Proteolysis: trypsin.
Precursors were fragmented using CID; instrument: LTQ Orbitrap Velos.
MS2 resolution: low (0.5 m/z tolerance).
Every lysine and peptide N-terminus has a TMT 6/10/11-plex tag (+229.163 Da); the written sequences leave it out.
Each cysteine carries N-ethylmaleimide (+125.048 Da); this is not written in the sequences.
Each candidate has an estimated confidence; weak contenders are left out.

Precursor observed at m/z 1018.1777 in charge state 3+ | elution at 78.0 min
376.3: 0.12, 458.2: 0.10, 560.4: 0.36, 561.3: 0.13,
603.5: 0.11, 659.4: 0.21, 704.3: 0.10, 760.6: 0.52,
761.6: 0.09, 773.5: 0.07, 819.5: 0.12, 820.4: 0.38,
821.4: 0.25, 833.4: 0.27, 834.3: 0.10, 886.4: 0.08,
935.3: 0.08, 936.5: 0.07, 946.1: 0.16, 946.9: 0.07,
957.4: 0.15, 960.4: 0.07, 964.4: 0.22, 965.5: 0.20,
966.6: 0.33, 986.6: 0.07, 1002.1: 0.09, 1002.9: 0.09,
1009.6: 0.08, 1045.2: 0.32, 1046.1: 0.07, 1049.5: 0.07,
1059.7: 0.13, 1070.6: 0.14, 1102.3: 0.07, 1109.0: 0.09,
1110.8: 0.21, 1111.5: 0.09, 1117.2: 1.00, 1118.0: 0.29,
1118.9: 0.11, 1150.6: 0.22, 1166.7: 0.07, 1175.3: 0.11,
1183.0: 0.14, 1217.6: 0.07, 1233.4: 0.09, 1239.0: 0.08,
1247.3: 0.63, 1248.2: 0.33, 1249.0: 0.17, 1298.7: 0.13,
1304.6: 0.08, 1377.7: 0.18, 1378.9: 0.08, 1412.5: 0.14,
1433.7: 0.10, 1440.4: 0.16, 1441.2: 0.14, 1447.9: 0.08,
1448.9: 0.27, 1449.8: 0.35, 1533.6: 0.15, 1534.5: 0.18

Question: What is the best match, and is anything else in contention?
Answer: CVFEMPNENDKLNDMEPSK [secure, 99%]

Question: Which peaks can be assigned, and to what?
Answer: 1117.2 b14++; 1247.3 b16++; 760.6 y9++; 820.4 y5; 560.4 y3; 1045.2 y14++; 833.4 b4; 821.4 y5 isotope; 964.4 b5; 1110.8 y15++; 1534.5 b10 isotope; 946.1 b11++; 1533.6 b10; 1183.0 b15++; 1059.7 b13++; 561.3 y3 isotope; 376.3 y1; 1175.3 y16++; 458.2 b1; 834.3 b4 isotope; 704.3 b3; 1304.6 b8; 1049.5 y7

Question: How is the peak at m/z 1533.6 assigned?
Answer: m/z 1533.6 is due to b10, that is, the first 10 residues (CVFEMPNEND), charge 1+.

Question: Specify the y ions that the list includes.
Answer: y1, y3, y5, y7, y9, y14, y15 and y16.

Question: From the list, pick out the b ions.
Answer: b1, b3, b4, b5, b8, b10, b11, b13, b14, b15 and b16.